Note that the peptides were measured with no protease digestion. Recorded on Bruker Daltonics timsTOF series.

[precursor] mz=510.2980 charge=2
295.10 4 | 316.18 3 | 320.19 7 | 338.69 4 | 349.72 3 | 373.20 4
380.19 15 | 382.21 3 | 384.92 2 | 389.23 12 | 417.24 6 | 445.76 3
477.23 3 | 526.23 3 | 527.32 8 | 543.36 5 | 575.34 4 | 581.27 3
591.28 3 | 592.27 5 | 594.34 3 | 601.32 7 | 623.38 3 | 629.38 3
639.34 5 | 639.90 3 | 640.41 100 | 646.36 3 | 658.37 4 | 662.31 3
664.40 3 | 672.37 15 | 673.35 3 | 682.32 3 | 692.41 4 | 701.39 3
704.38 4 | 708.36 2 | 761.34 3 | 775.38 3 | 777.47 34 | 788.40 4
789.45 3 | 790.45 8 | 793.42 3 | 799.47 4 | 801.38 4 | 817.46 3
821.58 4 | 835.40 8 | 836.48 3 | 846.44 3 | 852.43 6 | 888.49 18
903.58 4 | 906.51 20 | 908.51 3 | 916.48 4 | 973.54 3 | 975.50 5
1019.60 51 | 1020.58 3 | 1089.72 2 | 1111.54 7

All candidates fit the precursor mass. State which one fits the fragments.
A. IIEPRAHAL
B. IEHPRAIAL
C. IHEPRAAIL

Option B: IEHPRAIAL. Match counts for b and y ions: 5 for A, 10 for B and 7 for C.

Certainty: 99%
Peak assignments:
y6: 640.41
parent: 1019.60
y7: 777.47
y8: 906.51
b8: 888.49
b3: 380.19
y7++: 389.23
y5: 543.36
b6: 704.38
b7-H2O: 799.47
y6-NH3: 623.38
b7: 817.46
b4: 477.23